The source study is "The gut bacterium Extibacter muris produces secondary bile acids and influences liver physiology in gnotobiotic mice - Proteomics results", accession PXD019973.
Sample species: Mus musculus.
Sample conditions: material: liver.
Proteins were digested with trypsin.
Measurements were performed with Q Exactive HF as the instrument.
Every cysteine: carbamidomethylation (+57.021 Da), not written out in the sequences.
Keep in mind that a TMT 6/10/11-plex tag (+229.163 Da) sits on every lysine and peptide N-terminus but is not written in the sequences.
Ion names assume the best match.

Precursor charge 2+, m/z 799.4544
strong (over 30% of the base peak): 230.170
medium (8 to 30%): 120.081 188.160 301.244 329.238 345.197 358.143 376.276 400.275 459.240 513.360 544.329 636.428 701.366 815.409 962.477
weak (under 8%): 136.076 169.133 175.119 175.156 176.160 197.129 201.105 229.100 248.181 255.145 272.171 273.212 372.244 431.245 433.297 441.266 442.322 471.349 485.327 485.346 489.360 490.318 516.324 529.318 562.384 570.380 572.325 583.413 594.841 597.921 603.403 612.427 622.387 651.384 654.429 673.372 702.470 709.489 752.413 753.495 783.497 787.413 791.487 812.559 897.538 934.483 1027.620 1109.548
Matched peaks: 376.28 = y1, 489.36 = y2, 636.43 = y3, 783.50 = y4, 897.54 = y5, 345.20 = b1, 459.24 = b2, 572.33 = b3, 701.37 = b4, 815.41 = b5, 962.48 = b6, 1109.55 = b7, 471.35 = y2-H2O, 431.25 = a2, 544.33 = a3, 673.37 = a4, 787.41 = a5, 934.48 = a6, 120.08 = imm. F, 230.17 = tag ion
Matches:
  DNLENFFIK (prob. 99%)
Modified residues: only the fixed ones | Theoretical neutral mass: 1596.8917 Da | Measured neutral mass: 1596.894 Da | Order not shown by the fragments: none
Another precursor seems to contribute: VAIVKPGVPMEIVLNK [z=3] - 400.28 = b2, 490.32 = y2, 513.36 = b3, 603.40 = y3, 612.43 = b4, 702.47 = y4